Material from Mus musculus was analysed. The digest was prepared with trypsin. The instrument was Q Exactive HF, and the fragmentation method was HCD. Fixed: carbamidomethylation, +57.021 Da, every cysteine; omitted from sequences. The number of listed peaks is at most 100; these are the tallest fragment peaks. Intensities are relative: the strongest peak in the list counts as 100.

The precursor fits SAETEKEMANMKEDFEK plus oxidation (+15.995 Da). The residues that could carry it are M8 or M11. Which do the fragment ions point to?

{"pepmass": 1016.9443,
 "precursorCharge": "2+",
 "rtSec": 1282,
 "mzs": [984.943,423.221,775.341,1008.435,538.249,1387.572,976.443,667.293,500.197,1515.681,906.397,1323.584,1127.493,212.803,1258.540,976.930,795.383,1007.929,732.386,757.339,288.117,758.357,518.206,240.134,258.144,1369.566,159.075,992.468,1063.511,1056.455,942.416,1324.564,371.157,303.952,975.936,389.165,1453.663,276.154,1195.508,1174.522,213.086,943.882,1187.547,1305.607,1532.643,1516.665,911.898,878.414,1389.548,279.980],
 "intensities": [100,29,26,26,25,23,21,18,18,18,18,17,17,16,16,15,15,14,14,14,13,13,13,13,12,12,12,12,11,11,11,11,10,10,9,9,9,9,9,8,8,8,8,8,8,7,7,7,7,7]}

M11 bears the modification, and the peptide is SAETEKEMANM[Oxidation]KEDFEK. The signal assigned to b8 at 906.397, y8 at 1056.455 and y9 at 1127.493 is compatible with M11 and not with M8.

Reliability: 99%
Ions assigned:
| m/z | ion |
|---|---|
| 984.943 | precursor-64^2+ |
| 423.221 | y3 |
| 775.341 | b7 |
| 1008.435 | precursor-17^2+ |
| 538.249 | y4 |
| 1387.572 | y11 |
| 667.293 | y5 |
| 500.197 | b5-18 |
| 1515.681 | y12 |
| 906.397 | b8 |
| 1323.584 | y11-64 |
| 1127.493 | y9 |
| 1258.540 | y10 |
| 795.383 | y6 |
| 1007.929 | precursor-18^2+ |
| 757.339 | b7-18 |
| 288.117 | b3 |
| 518.206 | b5 |
| 258.144 | y2-18 |
| 1369.566 | y11-18 |
| 159.075 | b2 |
| 992.468 | y8-64 |
| 1056.455 | y8 |
| 942.416 | y7 |
| 371.157 | b4-18 |
| 389.165 | b4 |
| 276.154 | y2 |
| 943.882 | b16^2+ |
| 878.414 | y7-64 |